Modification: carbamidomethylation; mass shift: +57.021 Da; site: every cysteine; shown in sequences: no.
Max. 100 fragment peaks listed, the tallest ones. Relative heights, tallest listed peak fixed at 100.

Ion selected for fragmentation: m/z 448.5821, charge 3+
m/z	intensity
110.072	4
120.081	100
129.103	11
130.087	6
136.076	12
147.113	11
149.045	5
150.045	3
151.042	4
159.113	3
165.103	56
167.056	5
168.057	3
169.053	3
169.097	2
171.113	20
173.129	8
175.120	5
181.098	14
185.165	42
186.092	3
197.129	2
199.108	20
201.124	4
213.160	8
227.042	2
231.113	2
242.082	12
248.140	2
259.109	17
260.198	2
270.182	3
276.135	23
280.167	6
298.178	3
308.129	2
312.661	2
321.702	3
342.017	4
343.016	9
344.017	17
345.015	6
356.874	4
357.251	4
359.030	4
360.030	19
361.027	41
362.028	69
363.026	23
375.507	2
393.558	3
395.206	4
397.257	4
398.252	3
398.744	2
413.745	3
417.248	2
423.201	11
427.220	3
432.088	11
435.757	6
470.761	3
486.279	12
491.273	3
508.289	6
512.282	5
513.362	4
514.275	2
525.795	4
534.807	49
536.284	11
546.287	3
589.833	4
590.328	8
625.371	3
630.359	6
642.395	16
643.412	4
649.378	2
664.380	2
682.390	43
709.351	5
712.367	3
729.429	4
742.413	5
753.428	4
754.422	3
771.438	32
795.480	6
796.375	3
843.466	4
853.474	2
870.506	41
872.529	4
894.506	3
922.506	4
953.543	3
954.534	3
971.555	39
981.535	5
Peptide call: FQPTVEERPLK
Match confidence: near certain, 99%
Protein match: Spermatid maturation protein 1 (SPEM1, Q8N4L4); Measured neutral mass: 1342.724 Da; Order taken from the database: F1-Q2, E7-R8
Assigned peaks: 147.113 y1, 260.198 y2, 357.251 y3, 642.395 y5, 321.702 y5(2+), 771.438 y6, 870.506 y7, 435.757 y7(2+), 971.555 y8, 486.279 y8(2+), 534.807 y9(2+), 356.874 y9(3+), 276.135 b2, 129.103 y1-H2O, 130.087 y1-NH3, 625.371 y5-NH3, 753.428 y6-H2O, 853.474 y7-NH3, 953.543 y8-H2O, 954.534 y8-NH3, 589.833 y10-H2O(2+), 590.328 y10-NH3(2+), 259.109 b2-NH3, 248.140 a2, 280.167 internal PTV-H2O, 298.178 internal PTV, 427.220 internal PTVE, 712.367 internal PTVEER, 120.081 imm(F)
Probably mixed in: VIGIDHIK [z=2] - 213.160 b2, 270.182 b3, 397.257 y3, 512.282 y4, 682.390 y6, 795.480 y7

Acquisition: The sample was obtained from Homo sapiens. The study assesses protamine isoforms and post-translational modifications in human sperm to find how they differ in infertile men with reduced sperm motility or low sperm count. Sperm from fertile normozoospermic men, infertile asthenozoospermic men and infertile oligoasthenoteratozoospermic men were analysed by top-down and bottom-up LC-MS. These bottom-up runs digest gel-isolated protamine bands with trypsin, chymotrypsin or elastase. Experimental condition: material: sperm; extract: acid-extracted protamines, gel bands of protamine 1 and 2. Protease: trypsin. Note that the instrument was Orbitrap Fusion Lumos.